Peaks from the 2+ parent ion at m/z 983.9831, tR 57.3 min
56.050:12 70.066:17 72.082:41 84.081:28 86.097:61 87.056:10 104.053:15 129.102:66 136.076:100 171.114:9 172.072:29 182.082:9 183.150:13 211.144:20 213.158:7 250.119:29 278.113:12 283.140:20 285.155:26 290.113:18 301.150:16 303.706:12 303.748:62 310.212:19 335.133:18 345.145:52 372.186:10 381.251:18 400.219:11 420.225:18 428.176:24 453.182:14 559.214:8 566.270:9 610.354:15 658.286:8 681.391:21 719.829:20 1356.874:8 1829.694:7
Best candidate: DGKPIVAPSQDMVIGNYY - 0.90
Elemental formula: C88H135N21O28S
Theoretical neutral mass: 1965.9506 Da
Share of listed intensity explained: 71%
Bond coverage: 5 of 17
Protein: DNA-directed RNA polymerase subunit beta' (rpoC, A0A3F3H2A3)
Position in protein: 485-502
Neutral mass: 1965.952 Da
Termini: one end was not made by the enzyme
Order taken from the database: D1-K3, P4-V6, P8-N16
Ion assignments: 70.066: Imm-P, 72.082: Imm-V, 84.081: Imm-K-NH3, 86.097: Imm-L/I, 87.056: Imm-N, 104.053: Imm-M, 136.076: Imm-Y, 171.114: internal VA, 172.072: internal GN, 182.082: y1, 183.150: internal PI-CO, 211.144: internal PI, 213.158: internal IV, 250.119: internal NY-CO, 278.113: internal NY, 283.140: b3-H2O, 285.155: internal IGN, 301.150: b3, 310.212: internal PIV, 335.133: internal GNY, 345.145: y2, 381.251: internal PIVA, 428.176: internal PSQD, 559.214: internal PSQDM, 610.354: b6, 658.286: internal PSQDMV, 681.391: b7

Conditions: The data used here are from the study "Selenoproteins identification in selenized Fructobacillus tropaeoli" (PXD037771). Derived from Fructobacillus tropaeoli. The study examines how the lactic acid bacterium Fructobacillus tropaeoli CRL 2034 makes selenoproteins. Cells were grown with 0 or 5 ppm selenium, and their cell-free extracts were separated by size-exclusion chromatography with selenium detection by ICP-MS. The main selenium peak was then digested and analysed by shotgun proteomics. Conditions of this sample: strain: CRL 2034; material: cell-free extract; medium: MRSf; time: 24 h growth; extract: size-exclusion chromatography selenium peak fraction, trypsin digest. Enzymatic digestion was performed using trypsin. Fragmentation by HCD; spectra measured on Q Exactive HF.